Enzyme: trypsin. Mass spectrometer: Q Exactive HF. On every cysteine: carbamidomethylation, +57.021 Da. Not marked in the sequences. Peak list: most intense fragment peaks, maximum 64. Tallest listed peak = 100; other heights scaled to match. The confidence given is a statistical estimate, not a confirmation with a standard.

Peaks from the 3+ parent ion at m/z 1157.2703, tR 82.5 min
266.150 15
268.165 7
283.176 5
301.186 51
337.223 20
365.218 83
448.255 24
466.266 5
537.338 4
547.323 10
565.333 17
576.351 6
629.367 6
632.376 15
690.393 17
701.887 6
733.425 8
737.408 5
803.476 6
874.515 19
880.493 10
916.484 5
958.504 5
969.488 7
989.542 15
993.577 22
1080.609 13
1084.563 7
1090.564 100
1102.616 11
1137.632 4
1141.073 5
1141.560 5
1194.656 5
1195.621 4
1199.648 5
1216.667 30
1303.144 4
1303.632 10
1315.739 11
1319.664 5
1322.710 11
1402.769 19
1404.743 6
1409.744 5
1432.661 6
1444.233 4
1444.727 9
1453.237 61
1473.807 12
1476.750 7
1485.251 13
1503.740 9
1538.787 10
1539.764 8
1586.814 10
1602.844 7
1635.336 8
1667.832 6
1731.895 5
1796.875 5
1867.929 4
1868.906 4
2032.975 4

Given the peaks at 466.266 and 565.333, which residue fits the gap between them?
Spacing 99.067 -> valine (V), residue mass 99.068.

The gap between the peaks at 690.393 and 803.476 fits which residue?
The distance between the peaks is 113.083, which fits the residue mass of leucine or isoleucine (L/I), 113.084.

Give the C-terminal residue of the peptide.
Lysine [K].

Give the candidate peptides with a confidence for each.
1) TVPPAVPGITFLSGGQSEEEASVNLDAINKFPGK 0.99

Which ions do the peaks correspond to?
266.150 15 int. PPA
268.165 7 int. PAV
283.176 5 y3-H2O+
301.186 51 y3+
337.223 20 none
365.218 83 int. VPPA
448.255 24 y4+
466.266 5 b5+
537.338 4 a6+
547.323 10 b6-H2O+
565.333 17 b6+
576.351 6 y5+
629.367 6 int. PGITFL
632.376 15 none
690.393 17 y6+
701.887 6 y13++
733.425 8 none
737.408 5 y14++
803.476 6 y7+
874.515 19 y8+
880.493 10 none
916.484 5 none
958.504 5 none
969.488 7 none
989.542 15 y9+
993.577 22 none
1080.609 13 b11+
1084.563 7 none
1090.564 100 y32+++
1102.616 11 y10+
1137.632 4 none
1141.073 5 none
1141.560 5 none
1194.656 5 none
1195.621 4 none
1199.648 5 y11-NH3+
1216.667 30 y11+
1303.144 4 none
1303.632 10 none
1315.739 11 y12+
1319.664 5 y25++
1322.710 11 none
1402.769 19 y13+
1404.743 6 none
1409.744 5 none
1432.661 6 none
1444.233 4 y28-H2O++
1444.727 9 y28-NH3++
1453.237 61 y28++
1473.807 12 y14+
1476.750 7 none
1485.251 13 none
1503.740 9 none
1538.787 10 none
1539.764 8 none
1586.814 10 y31++
1602.844 7 y15+
1635.336 8 y32++
1667.832 6 none
1731.895 5 y16+
1796.875 5 none
1867.929 4 b19+
1868.906 4 none
2032.975 4 none